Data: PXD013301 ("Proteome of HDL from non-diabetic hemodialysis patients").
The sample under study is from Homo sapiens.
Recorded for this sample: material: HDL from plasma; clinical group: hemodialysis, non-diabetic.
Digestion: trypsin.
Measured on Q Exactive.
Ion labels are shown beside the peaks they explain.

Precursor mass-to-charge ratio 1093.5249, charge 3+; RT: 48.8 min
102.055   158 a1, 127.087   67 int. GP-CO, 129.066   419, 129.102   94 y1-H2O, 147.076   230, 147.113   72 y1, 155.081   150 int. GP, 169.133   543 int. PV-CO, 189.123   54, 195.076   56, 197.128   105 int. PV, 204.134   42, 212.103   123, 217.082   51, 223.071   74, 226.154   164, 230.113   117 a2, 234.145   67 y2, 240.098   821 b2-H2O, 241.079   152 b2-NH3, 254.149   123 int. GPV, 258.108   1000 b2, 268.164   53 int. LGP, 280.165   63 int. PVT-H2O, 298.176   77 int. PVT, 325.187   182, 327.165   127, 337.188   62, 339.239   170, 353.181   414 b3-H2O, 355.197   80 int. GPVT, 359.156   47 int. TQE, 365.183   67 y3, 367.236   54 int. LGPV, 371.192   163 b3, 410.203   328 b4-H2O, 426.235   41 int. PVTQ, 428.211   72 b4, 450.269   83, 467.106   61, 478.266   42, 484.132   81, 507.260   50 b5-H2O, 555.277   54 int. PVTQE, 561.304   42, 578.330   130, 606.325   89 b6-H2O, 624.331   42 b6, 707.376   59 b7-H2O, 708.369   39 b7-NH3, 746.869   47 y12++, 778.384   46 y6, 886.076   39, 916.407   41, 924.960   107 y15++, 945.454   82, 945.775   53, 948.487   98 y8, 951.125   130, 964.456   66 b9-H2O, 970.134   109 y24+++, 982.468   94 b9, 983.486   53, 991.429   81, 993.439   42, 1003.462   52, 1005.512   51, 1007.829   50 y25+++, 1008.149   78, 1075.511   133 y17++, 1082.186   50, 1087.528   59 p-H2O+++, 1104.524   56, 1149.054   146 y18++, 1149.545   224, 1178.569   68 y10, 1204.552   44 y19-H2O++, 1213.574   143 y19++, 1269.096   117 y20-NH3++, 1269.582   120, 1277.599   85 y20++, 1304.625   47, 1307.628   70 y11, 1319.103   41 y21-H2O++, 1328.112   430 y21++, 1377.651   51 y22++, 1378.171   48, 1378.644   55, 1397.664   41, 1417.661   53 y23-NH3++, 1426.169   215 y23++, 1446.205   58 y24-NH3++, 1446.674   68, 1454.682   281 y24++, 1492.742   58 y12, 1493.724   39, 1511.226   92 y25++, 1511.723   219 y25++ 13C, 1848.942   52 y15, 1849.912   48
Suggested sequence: EQLGPVTQEFWDNLEK(cam)ETEGLRQEMSK [good, 85%]
Mods: carbamidomethylation on K16
Formula: C141H220N38O50S
Theoretical neutral mass: 3277.5561 Da
Error: -1.0 ppm
Share of listed intensity explained: 69%
Cleavages seen: 18 of 26
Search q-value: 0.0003
Protein: Apolipoprotein A-I (APOA1, P02647)
Position in protein: 86-112
Organism: Homo sapiens
Neutral mass: 3277.553 Da